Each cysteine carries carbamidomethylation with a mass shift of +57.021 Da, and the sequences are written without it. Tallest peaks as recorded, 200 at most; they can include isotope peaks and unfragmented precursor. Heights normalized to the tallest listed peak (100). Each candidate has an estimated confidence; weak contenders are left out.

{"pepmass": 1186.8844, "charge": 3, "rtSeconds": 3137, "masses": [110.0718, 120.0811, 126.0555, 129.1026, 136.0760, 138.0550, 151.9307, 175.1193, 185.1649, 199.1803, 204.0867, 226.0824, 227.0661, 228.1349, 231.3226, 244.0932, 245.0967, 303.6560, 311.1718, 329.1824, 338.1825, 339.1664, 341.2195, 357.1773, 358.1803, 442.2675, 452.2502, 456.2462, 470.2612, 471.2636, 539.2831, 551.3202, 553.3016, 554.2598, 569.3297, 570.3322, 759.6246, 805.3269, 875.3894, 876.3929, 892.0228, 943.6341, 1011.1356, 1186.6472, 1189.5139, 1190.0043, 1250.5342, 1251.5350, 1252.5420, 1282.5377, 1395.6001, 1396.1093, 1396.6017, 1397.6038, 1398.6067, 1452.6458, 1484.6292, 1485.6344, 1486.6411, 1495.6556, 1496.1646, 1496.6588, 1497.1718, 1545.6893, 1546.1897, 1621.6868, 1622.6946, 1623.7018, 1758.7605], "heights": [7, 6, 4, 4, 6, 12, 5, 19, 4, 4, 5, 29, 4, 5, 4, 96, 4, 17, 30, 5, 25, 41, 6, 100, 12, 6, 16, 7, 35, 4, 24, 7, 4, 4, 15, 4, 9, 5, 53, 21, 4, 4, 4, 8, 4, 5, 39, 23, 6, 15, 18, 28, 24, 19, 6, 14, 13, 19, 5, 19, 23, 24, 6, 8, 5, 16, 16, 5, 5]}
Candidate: ENILVSLGAVGEGFHNYHHSFPYDYSASEYR (90%)
Mods: none
Chemical formula: C162H224N42O50
Explained intensity: 78%
Backbone bonds with an ion: 13 of 30
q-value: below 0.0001
Protein match: Stearoyl-CoA desaturase (SCD, O00767)
Organism: Homo sapiens
Measured neutral mass: 3557.631 Da
Order not shown by the fragments: E1-N2, S6-L7, G8-Y17, S20-F21, P22-D24, Y25-A27, S28-E29
Matched peaks:
| m/z | ion |
|---|---|
| 110.07 | immonium H |
| 120.08 | immonium F |
| 136.08 | immonium Y |
| 175.12 | y1+ |
| 226.08 | b2-H2O+ |
| 227.07 | b2-NH3+ |
| 228.13 | int(NI) |
| 244.09 | b2+ |
| 245.10 | b2+ isotope |
| 329.18 | a3+ |
| 338.18 | y2+ |
| 339.17 | b3-H2O+ |
| 341.22 | int(NIL) |
| 357.18 | b3+ |
| 358.18 | b3+ isotope |
| 442.27 | a4+ |
| 452.25 | b4-H2O+ |
| 470.26 | b4+ |
| 471.26 | b4+ isotope |
| 551.32 | b5-H2O+ |
| 554.26 | y4+ |
| 569.33 | b5+ |
| 570.33 | b5+ isotope |
| 875.39 | y7+ |
| 876.39 | y7+ isotope |
| 1250.53 | y10+ |
| 1251.54 | y10+ isotope |
| 1252.54 | y10+ 2nd isotope |
| 1395.60 | y24++ |
| 1396.11 | y24++ isotope |
| 1396.60 | y24++ 2nd isotope |
| 1484.63 | y12+ |
| 1485.63 | y12+ isotope |
| 1486.64 | y12+ 2nd isotope |
| 1495.66 | y26++ |
| 1496.16 | y26++ isotope |
| 1496.66 | y26++ 2nd isotope |
| 1497.17 | y26++ 3rd isotope |
| 1621.69 | y13+ |
| 1622.69 | y13+ isotope |
| 1623.70 | y13+ 2nd isotope |
| 1758.76 | y14+ |

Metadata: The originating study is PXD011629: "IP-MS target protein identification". Sample conditions: material: SDS-PAGE gel band of immunoprecipitate; treatment: immunoprecipitation with monoclonal antibody; extract: antibody pull-down, in-gel digest. The enzyme used for digestion was trypsin. Ion dissociation was performed by HCD.